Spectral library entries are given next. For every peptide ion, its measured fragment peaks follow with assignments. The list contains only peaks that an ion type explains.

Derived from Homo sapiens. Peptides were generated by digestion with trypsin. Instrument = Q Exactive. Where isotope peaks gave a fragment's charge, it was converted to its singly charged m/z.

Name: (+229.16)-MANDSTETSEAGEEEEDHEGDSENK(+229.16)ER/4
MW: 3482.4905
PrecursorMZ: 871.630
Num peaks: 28
110.072 29 Imm-H
175.119 23 y1
187.071 5 int(GE)
217.082 4 int(SE)
230.170 24 cleaved tag
239.112 4 int(HE-CO)
241.082 5 int(EE-H2O)
259.093 4 int(EE)
267.109 4 int(HE)
361.211 30 b1
382.139 4 int(EDH)
432.248 33 b2
496.270 6 y6 2+
546.291 42 b3
582.296 5 y8 2+
661.318 100 b4
661.419 4 y3
730.340 10 b5-H2O
748.349 59 b5
772.861 5 y11 2+
831.386 42 b6-H2O
849.397 23 b6
950.445 6 a7
978.437 24 b7
991.538 16 y6
1163.584 22 y8
1274.621 6 y9-H2O
1429.688 50 y10
Estimated probability: 99%